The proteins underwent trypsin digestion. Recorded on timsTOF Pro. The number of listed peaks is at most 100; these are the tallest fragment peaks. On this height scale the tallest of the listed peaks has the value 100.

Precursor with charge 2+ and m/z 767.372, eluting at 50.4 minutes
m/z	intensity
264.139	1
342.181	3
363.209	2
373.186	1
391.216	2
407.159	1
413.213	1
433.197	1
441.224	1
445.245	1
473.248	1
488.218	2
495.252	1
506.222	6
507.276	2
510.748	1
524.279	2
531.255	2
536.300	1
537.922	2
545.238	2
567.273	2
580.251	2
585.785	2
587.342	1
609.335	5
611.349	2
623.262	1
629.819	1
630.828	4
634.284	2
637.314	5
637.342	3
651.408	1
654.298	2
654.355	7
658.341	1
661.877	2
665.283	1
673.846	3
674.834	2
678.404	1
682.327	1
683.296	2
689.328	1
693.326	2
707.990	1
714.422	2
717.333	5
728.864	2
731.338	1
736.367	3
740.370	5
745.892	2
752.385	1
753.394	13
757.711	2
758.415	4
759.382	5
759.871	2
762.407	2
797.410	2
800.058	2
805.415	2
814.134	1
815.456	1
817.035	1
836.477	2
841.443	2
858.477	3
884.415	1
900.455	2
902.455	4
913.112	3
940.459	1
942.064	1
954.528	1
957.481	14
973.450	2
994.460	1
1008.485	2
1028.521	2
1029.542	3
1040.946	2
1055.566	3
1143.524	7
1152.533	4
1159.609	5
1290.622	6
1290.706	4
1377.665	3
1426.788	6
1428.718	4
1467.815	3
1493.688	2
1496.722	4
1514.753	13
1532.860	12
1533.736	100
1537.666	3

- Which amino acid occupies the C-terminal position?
  Arginine (R).

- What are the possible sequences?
  VGSFDAGFGSSYLAR [99%]

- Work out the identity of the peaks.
  b4-H2O+ (373.19), b5-H2O+ (488.22), b5+ (506.22), y5+ (609.34), b7+ (634.28), y13++ (689.33), y7-NH3+ (736.37), y7+ (753.39), y8+ (900.46), y9-NH3+ (940.46), y9+ (957.48), y10+ (1028.52), y11+ (1143.52), y12+ (1290.62), y13+ (1377.67), precursor+ (1533.74)